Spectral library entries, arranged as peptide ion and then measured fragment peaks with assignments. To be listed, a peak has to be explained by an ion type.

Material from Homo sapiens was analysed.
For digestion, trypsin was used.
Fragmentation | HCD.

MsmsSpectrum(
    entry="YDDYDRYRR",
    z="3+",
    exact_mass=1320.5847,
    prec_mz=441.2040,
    msms=[(136.076,100,"immonium Y"),(157.108,2,"y1-H2O"),(175.119,18,"y1"),(251.102,9,"a2"),(279.098,5,"b2"),(310.163,12,"y6+++"),(325.696,12,"y4++"),(348.506,11,"y7+++"),(374.696,2,"y5-NH3++"),(386.849,2,"y8+++"),(394.125,3,"b3"),(435.196,4,"parent-H2O+++"),(435.527,13,"parent-NH3+++"),(455.735,8,"y6-H2O++"),(456.231,8,"y6-NH3++"),(464.740,6,"y6++"),(513.248,11,"y7-H2O++"),(513.747,12,"y7-NH3++"),(522.254,12,"y7++"),(570.762,19,"y8-H2O++"),(571.257,25,"y8-NH3++"),(579.768,22,"y8++")]
)
P(correct): 98%

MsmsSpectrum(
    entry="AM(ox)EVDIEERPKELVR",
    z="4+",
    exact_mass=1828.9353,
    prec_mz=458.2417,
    msms=[(102.056,31,"immonium E"),(104.053,7,"immonium M"),(155.082,24,"b2-CH4SO"),(175.119,39,"y1"),(219.080,17,"b2"),(274.188,9,"y2"),(348.122,11,"b3"),(387.272,17,"y3"),(447.192,7,"b4"),(449.285,7,"y7++"),(461.925,9,"y11+++"),(498.220,14,"b5-CH4SO"),(513.807,49,"y8++"),(516.315,8,"y4"),(562.218,10,"b5"),(569.324,18,"y9-H2O++"),(569.822,18,"y9-H2O++ isotope"),(578.329,100,"y9++"),(634.871,32,"y10++"),(692.385,51,"y11++"),(741.919,17,"y12++")]
)
P(correct): 99%

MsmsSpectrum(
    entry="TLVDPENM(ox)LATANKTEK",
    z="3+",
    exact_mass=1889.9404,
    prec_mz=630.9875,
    msms=[(129.102,6,"y1-H2O"),(147.112,7,"y1"),(187.144,100,"a2"),(215.139,40,"b2"),(227.101,2,"PE internal"),(262.084,3,"NM(ox) internal"),(377.205,5,"y3"),(488.180,3,"PENM(ox) internal"),(618.812,6,"y11++"),(699.864,14,"y13-CH4SO++"),(722.861,6,"y13-H2O++"),(723.353,4,"y13-NH3++"),(731.863,57,"y13++"),(757.377,8,"y14-CH4SO++"),(789.378,14,"y14++"),(791.425,15,"y7"),(838.906,8,"y15++"),(839.414,16,"y15++ isotope"),(862.459,23,"y8"),(975.545,11,"y9"),(1122.593,4,"y10"),(1236.623,4,"y11")]
)
P(correct): 99%

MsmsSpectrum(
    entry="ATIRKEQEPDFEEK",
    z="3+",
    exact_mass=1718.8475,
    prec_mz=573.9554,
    msms=[(101.071,9,"immonium Q"),(102.055,23,"immonium E"),(120.081,13,"immonium F"),(129.103,100,"y1-H2O"),(130.087,29,"y1-NH3"),(145.097,18,"a2"),(147.113,36,"y1"),(173.092,17,"b2"),(213.087,12,"PD internal"),(258.145,30,"y2-H2O"),(276.156,26,"y2"),(341.206,8,"b6-H2O++"),(360.156,6,"PDF internal"),(382.677,19,"y6++"),(387.187,5,"y3-H2O"),(405.727,9,"b7-NH3++"),(414.240,8,"b7++"),(469.757,10,"b8-H2O++"),(470.253,8,"b8-NH3++"),(478.762,17,"b8++"),(489.196,7,"EPDF internal"),(550.278,8,"y13+++"),(552.267,17,"y4"),(567.954,22,"parent-H2O+++"),(568.288,32,"parent-H2O+++ isotope"),(584.802,20,"b10++"),(618.243,6,"PDFEE internal"),(658.338,10,"b11++"),(667.292,6,"y5"),(699.417,5,"b6"),(713.854,8,"b12-H2O++"),(722.858,20,"b12++"),(764.346,53,"y6"),(774.389,11,"y12++"),(787.379,8,"b13++"),(824.914,6,"y13++"),(827.476,5,"b7"),(893.389,6,"y7"),(956.519,15,"b8")]
)
P(correct): 99%

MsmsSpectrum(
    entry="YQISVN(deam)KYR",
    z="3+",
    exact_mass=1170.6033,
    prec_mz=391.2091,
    msms=[(136.076,100,"immonium Y"),(159.113,12,"SV-CO internal"),(173.128,4,"IS-CO internal"),(175.119,6,"y1"),(187.108,3,"SV internal"),(201.124,7,"IS internal"),(214.155,8,"QI-CO internal"),(233.643,2,"y3++"),(242.150,1,"QI internal"),(244.130,3,"N(deam)K internal"),(275.103,5,"b2-NH3"),(282.643,2,"y4-NH3++"),(291.156,8,"y4++"),(292.130,13,"b2"),(338.183,14,"y2"),(340.690,4,"y5++"),(384.206,12,"y6++"),(440.749,6,"y7++"),(466.278,18,"y3"),(474.236,1,"b4-H2O"),(495.772,11,"y8-H2O++"),(496.266,12,"y8-NH3++"),(564.280,4,"y4-NH3"),(581.305,47,"y4"),(680.374,10,"y5"),(767.406,26,"y6")]
)
P(correct): 99%

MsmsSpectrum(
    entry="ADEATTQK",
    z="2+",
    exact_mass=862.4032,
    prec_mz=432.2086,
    msms=[(102.055,26,"immonium E"),(129.102,23,"y1-H2O"),(147.112,24,"y1"),(159.077,88,"a2"),(187.072,100,"b2"),(217.081,23,"DE-CO internal"),(230.114,14,"TQ internal"),(245.075,24,"DE internal"),(257.163,19,"y2-H2O"),(258.145,29,"y2-NH3"),(275.172,24,"y2"),(316.115,33,"b3"),(376.218,40,"y3"),(477.269,58,"y4"),(548.303,98,"y5"),(659.337,13,"y6-H2O"),(660.319,10,"y6-NH3"),(677.349,68,"y6"),(774.359,13,"y7-H2O"),(792.377,56,"y7")]
)
P(correct): 99%